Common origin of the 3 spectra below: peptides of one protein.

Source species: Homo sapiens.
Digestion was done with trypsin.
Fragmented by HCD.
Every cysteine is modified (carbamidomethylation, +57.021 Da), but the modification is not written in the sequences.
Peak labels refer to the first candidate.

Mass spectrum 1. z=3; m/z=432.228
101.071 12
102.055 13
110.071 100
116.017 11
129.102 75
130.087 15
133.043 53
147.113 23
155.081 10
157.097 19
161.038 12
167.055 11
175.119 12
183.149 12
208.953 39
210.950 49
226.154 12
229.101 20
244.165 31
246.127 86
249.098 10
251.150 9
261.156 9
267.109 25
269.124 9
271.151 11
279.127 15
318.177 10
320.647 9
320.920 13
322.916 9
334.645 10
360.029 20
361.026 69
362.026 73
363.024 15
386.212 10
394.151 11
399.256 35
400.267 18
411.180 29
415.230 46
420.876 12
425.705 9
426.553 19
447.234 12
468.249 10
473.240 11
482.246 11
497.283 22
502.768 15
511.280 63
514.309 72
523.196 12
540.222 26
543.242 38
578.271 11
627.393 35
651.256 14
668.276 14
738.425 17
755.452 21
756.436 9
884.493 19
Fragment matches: 101.071 is immonium Q, 102.055 is immonium E, 110.071 is immonium H, 129.102 is y1-H2O, 130.087 is y1-NH3, 133.043 is a1, 147.113 is y1, 226.154 is y2-H2O, 244.165 is y2, 246.127 is a2, 249.098 is HE-H2O internal, 251.150 is IH internal, 267.109 is HE internal, 271.151 is NR internal, 334.645 is b5++, 400.267 is y3, 411.180 is b3, 426.553 is p-NH3+++, 497.283 is y4-NH3, 502.768 is y8-NH3++, 511.280 is y8++, 514.309 is y4, 540.222 is b4, 627.393 is y5, 651.256 is b5-NH3, 668.276 is b5, 738.425 is y6-NH3, 755.452 is y6, 884.493 is y7
Likeliest peptide: CIHEQLNRPK
Match probability: 0.99

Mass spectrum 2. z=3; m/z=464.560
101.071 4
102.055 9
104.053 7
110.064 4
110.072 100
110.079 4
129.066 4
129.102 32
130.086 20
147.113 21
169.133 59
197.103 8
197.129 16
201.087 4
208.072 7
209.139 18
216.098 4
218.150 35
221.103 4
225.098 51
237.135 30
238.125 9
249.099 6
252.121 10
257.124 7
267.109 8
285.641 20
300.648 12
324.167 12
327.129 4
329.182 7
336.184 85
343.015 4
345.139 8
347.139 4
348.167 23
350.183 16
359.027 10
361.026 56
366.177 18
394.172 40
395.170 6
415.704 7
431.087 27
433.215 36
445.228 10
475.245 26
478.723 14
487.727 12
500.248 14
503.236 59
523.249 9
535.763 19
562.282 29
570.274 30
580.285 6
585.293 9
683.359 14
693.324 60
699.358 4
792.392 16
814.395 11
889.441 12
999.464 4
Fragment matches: 101.071 is GA-CO internal, 102.055 is immonium E, 104.053 is immonium M, 110.064 is b2-H2O++, 110.072 is immonium H, 129.066 is GA internal, 129.102 is y1-H2O, 130.086 is y1-NH3, 147.113 is y1, 169.133 is PV-CO internal, 197.129 is PV internal, 201.087 is AE internal, 209.139 is a2, 216.098 is SGA internal, 218.150 is y2, 237.135 is b2, 249.099 is EH-H2O internal, 252.121 is b4++, 267.109 is EH internal, 300.648 is b5++, 329.182 is y3-H2O, 345.139 is SGAE internal, 347.139 is MSGA internal, 348.167 is b3-H2O, 350.183 is b6++, 366.177 is b3, 415.704 is b7++, 445.228 is y9++, 475.245 is a4, 478.723 is b9-H2O++, 487.727 is b9++, 503.236 is b4, 523.249 is b10++, 562.282 is y6, 693.324 is y7, 699.358 is b6, 792.392 is y8, 889.441 is y9
Likeliest peptide: HVEHPVMSGAEAK
Match probability: 0.90
Another precursor seems to contribute: SHVAGQMLHGGGSR, charge 3, m/z 465.23; its peaks: 225.098 is b2, 324.167 is b3, 433.215 is y5, 570.274 is y6, 580.285 is b6, 683.359 is y7, 814.395 is y8

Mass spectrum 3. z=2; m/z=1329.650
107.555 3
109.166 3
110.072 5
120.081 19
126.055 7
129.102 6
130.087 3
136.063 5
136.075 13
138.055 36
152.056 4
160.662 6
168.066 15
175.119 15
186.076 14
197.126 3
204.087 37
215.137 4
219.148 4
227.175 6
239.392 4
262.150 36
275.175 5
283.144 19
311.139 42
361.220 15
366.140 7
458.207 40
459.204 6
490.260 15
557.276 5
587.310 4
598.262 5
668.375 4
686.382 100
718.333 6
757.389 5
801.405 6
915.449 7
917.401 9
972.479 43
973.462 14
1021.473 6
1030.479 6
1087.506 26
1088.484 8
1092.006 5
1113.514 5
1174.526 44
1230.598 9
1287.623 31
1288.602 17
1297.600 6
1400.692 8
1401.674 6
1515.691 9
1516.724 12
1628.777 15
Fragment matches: 120.081 is immonium F, 136.075 is immonium Y, 175.119 is y1, 227.175 is LL internal, 262.150 is y2, 283.144 is a2, 311.139 is b2, 361.220 is y3, 458.207 is b3, 490.260 is y4, 557.276 is b4, 668.375 is y6-H2O, 686.382 is y6, 801.405 is y7, 915.449 is y8, 917.401 is b8, 972.479 is y9, 1030.479 is b9, 1087.506 is y10, 1174.526 is y11, 1287.623 is y12, 1400.692 is y13
Likeliest peptide: FYFVSSADLLDILSN(+0.98)GNDPVEVSR
Match probability: 0.98

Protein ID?
Dynein axonemal heavy chain 17 (DNAH17, Q9UFH2).